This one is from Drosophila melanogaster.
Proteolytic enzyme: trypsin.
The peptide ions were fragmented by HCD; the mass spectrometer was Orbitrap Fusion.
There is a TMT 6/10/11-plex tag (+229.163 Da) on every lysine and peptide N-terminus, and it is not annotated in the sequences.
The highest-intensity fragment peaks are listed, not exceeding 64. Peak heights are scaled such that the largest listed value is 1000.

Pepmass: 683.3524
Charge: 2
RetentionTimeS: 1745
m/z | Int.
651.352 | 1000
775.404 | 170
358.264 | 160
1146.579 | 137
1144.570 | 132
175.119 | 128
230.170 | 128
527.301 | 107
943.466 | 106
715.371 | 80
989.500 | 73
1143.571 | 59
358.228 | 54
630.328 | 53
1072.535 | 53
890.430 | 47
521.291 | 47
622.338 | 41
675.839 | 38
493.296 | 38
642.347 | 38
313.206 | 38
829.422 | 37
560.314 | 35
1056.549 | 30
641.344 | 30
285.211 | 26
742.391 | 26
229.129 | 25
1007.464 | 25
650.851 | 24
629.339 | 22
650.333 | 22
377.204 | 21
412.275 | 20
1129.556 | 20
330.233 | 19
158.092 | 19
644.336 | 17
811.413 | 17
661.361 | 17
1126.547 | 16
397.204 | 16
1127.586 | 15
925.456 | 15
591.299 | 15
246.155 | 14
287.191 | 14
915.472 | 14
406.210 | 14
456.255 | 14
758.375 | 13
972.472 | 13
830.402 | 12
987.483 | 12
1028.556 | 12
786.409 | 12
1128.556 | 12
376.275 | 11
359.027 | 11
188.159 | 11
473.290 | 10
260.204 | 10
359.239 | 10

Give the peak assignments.
175.12 (y1+ +R); 246.16 (y2+ +A); 359.24 (y3+ +I); 560.31 (y5+ +SN); 661.36 (y6+ +T); 775.40 (y7+ +N); 890.43 (y8+ +D); 989.50 (y9+ +V); 377.20 (b1+ +M(ox)); 591.30 (b3+ +VD); 1007.46 (b7+); 158.09 (y1-NH3+); 229.13 (y2-NH3+); 456.26 (y4-NH3+); 644.34 (y6-NH3+); 758.38 (y7-NH3+); 972.47 (y9-NH3+); 412.28 (b2-CH4SO+); 527.30 (b3-CH4SO+); 641.34 (b4-CH4SO+); 742.39 (b5-CH4SO+); 829.42 (b6-CH4SO+); 943.47 (b7-CH4SO+); 1056.55 (b8-CH4SO+); 1127.59 (b9-CH4SO+); 651.35 (parent-CH4SO++); 230.17 (tag ion)

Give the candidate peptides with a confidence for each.
M(ox)VDNTSNIAR (prob. 99%)

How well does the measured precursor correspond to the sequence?
The error is -1.4 ppm relative to the theoretical m/z of 683.3533.

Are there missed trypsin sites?
Zero missed sites.

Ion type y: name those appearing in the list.
y1, y2, y3, y5, y6, y7, y8 and y9.